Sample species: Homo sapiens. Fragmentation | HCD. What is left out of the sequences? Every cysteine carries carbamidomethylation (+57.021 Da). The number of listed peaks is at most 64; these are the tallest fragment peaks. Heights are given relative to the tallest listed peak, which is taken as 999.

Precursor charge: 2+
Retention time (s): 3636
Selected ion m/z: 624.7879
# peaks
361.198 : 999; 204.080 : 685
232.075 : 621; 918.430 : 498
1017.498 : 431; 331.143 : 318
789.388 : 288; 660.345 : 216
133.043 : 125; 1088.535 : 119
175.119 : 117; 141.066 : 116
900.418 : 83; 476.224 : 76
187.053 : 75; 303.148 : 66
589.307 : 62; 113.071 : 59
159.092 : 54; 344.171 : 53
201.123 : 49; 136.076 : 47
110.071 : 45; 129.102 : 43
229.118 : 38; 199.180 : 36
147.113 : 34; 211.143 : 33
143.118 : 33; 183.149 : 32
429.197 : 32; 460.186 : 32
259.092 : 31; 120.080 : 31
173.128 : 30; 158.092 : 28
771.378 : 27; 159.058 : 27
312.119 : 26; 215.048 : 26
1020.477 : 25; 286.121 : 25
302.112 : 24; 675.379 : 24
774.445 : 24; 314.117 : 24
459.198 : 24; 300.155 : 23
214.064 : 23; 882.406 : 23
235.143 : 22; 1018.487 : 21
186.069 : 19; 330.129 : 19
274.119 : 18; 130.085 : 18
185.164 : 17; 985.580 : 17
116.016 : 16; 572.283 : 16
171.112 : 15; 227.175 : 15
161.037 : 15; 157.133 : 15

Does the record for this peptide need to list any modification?
No, none.

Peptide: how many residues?
Its length is 10 residues.

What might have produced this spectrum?
CAVEEALDWR (prob. 0.99)

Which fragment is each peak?
175.119 = y1; 361.198 = y2; 476.224 = y3; 589.307 = y4; 660.345 = y5; 789.388 = y6; 918.430 = y7; 1017.498 = y8; 1088.535 = y9; 232.075 = b2; 331.143 = b3; 460.186 = b4; 158.092 = y1-NH3; 344.171 = y2-NH3; 459.198 = y3-NH3; 572.283 = y4-NH3; 771.378 = y6-H2O; 900.418 = y7-H2O; 214.064 = b2-H2O; 133.043 = a1; 204.080 = a2; 303.148 = a3; 143.118 = internal AV-CO; 171.112 = internal AV; 201.123 = internal VE-CO; 229.118 = internal VE; 259.092 = internal EE; 274.119 = internal DW-CO; 300.155 = internal AVE; 302.112 = internal DW; 312.119 = internal EEA-H2O; 330.129 = internal EEA; 429.197 = internal AVEE; 159.092 = immonium W

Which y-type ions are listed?
y1, y2, y3, y4, y5, y6, y7, y8 and y9.

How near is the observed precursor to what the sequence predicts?
The calculated m/z comes out at 624.7875, for an error of +0.6 ppm.

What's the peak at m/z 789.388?
The peak at m/z 789.388 is the ion y6, which here means the last 6 residues (EALDWR), charge 1+.